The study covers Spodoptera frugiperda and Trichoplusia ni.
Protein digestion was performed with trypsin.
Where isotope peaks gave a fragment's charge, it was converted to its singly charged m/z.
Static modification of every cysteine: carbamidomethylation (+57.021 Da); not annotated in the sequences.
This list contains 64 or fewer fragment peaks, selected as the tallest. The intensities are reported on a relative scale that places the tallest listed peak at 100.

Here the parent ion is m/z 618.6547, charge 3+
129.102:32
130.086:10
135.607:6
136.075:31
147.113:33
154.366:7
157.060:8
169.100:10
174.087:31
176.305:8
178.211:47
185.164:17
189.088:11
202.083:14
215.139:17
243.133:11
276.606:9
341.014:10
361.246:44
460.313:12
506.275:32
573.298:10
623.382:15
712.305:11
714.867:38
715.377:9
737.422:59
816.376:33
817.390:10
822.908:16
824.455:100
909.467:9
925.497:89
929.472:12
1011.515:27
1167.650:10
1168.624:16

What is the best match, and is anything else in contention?
1. NSEDKIELTSNYVTIK: confident, 99%

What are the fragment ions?
129.102  y1-H2O+
130.086  y1-NH3+
136.075  immonium Y
147.113  y1+
174.087  a2+
189.088  int. TS
202.083  b2+
215.139  int. LT
243.133  int. IE
361.246  y3+
460.313  y4+
623.382  y5+
737.422  y6+
816.376  b7+
824.455  y7+
925.497  y8+
929.472  b8+